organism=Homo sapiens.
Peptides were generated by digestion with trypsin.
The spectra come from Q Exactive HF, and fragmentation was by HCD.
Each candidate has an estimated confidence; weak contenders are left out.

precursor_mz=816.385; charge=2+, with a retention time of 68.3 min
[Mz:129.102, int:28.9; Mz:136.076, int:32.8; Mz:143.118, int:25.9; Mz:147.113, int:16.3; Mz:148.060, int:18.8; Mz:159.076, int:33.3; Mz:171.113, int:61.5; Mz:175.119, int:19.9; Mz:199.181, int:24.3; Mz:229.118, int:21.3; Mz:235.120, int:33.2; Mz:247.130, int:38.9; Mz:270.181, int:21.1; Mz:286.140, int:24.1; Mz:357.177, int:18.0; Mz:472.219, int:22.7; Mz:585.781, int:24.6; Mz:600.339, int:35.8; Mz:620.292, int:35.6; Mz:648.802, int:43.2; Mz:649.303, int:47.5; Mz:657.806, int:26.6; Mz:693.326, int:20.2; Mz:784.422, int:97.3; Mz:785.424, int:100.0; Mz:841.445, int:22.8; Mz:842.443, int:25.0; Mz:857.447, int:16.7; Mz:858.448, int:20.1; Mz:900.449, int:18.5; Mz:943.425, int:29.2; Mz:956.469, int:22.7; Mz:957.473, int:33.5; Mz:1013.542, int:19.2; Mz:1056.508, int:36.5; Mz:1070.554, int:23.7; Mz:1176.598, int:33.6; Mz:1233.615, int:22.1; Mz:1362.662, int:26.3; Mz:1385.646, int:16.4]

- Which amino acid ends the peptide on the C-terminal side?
  Glutamate [E].

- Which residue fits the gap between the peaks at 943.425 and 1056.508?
  Observed 113.083, residue mass 113.084, matched to leucine or isoleucine (L/I).

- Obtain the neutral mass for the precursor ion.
  That works out to 1630.755 Da: (m/z − 1.00728) × 2.

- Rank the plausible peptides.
  HPHDIIDDINSGAVE
P(correct): 0.99
Not ruled out: nothing close

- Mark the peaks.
  148.06	y1
229.12	y2-H2O
235.12	b2
247.13	y2
357.18	y4-H2O
472.22	b8²⁺
585.78	b10²⁺
620.29	b11-H2O²⁺
648.80	b12-H2O²⁺
649.30	b12-NH3²⁺
657.81	b12²⁺
693.33	b13²⁺
943.43	b8
1056.51	b9
1385.65	b13

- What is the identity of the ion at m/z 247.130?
  m/z 247.130 is y2: the last 2 residues (VE), charge 1+.